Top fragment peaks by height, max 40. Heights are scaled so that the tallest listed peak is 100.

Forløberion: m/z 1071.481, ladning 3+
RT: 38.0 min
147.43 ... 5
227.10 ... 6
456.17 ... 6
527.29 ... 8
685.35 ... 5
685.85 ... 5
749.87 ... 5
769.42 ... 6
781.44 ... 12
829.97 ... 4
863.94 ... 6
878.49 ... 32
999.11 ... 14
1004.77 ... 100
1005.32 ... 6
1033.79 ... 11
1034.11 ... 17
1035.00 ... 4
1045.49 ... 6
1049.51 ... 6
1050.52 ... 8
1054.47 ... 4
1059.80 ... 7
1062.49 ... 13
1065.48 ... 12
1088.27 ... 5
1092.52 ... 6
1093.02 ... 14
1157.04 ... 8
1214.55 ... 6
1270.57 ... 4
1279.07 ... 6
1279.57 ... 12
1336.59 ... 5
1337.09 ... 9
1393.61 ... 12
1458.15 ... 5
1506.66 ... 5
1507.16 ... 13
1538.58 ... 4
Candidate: LSPENDEDEDEDVQVEEDEKVLESPAPR, fairly confident
Modifications: none
Chemical formula: C132H206N34O59
Calculated monoisotopic mass: 3211.4164 Da
Matched intensity: 55%
Backbone bonds with an ion: 11 of 27
Neutral mass: 3211.421 Da
Interpreted peaks: [(456.17, "internal-PEND"), (527.29, "y5"), (685.35, "y12(2+)"), (685.85, "y12(2+)+i"), (749.87, "y13(2+)"), (769.42, "y7"), (1004.77, "y26(3+)"), (1035.00, "y18(2+)"), (1065.48, "prec-18(3+)"), (1092.52, "y19(2+)"), (1093.02, "y19(2+)+i"), (1157.04, "y20(2+)"), (1214.55, "y21(2+)"), (1270.57, "y22-17(2+)"), (1336.59, "y23(2+)"), (1337.09, "y23(2+)+i"), (1393.61, "y24(2+)"), (1506.66, "y26(2+)"), (1507.16, "y26(2+)+i")]

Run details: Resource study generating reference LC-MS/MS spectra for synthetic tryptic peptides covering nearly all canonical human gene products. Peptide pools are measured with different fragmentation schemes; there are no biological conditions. Recorded for this sample: run type: standard. Fragmentation used: HCD. Sample: chemically synthesised peptides.